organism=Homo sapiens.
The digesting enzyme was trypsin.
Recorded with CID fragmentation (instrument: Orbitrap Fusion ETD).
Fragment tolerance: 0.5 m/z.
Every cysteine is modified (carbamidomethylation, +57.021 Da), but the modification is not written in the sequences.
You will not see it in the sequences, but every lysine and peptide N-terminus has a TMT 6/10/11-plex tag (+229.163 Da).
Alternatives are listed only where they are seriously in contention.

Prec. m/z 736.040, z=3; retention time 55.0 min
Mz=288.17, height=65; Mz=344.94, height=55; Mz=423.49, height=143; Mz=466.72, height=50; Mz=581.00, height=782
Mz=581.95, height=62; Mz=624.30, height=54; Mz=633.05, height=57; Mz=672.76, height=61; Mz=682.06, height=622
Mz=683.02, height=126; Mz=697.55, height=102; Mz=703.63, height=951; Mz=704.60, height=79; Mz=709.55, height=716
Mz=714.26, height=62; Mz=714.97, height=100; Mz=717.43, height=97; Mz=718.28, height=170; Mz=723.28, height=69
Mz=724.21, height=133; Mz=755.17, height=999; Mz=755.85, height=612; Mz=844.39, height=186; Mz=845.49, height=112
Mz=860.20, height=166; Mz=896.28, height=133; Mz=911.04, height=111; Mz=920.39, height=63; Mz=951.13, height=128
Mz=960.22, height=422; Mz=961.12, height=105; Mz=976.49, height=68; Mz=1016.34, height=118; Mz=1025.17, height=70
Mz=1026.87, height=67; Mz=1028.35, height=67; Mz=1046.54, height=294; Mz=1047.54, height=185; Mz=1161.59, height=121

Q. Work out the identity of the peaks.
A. 288.17 -> y2 +LR; 844.39 -> y6; 1046.54 -> y8 +SD; 1161.59 -> y9 +D; 423.49 -> b3^2 +KEE; 466.72 -> b4^2 +S; 624.30 -> b7^2 +LDS; 682.06 -> b8^2 +D; 860.20 -> b10^2 +LY(+79.97); 960.22 -> b12^2 +AE; 1016.34 -> b13^2 +L; 714.26 -> y5-17; 951.13 -> b12-18^2; 581.00 -> b6^2 or y9^2; 1047.54 -> y8 13C

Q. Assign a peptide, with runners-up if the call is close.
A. KEESLDSDLY(+79.97)AELR
Estimated confidence: 99%

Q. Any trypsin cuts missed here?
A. The number of missed sites is 1: after K1.

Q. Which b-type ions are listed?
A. b3, b4, b7, b8, b10, b12 and b13.